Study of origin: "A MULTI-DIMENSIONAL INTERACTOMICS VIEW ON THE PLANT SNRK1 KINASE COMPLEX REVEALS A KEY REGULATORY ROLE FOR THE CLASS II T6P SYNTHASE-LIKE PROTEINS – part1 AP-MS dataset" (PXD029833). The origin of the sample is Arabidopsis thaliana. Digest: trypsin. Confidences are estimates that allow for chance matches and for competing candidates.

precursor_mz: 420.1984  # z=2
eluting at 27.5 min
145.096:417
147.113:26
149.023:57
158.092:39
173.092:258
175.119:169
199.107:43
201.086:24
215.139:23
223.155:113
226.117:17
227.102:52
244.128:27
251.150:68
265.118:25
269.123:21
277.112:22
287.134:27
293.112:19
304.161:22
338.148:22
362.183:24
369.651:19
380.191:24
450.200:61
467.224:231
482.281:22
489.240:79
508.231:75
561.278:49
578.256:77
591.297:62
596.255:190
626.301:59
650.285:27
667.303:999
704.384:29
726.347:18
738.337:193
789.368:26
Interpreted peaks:
175.119	y1
304.161	y2
467.224	y3
667.303	y5
738.337	y6
173.092	b2
244.128	b3
158.092	y1-NH3
287.134	y2-NH3
450.200	y3-NH3
578.256	y4-H2O
226.117	b3-H2O
145.096	a2
201.086	internal-AE
265.118	internal-EY-CO
293.112	internal-EY
Match: TAAEYER
Confidence in the match: 0.99
Formula: C35H54N10O14
Precursor error: +0.2 ppm
Share of listed intensity explained: 69%
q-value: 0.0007
Stretches of unproven order: none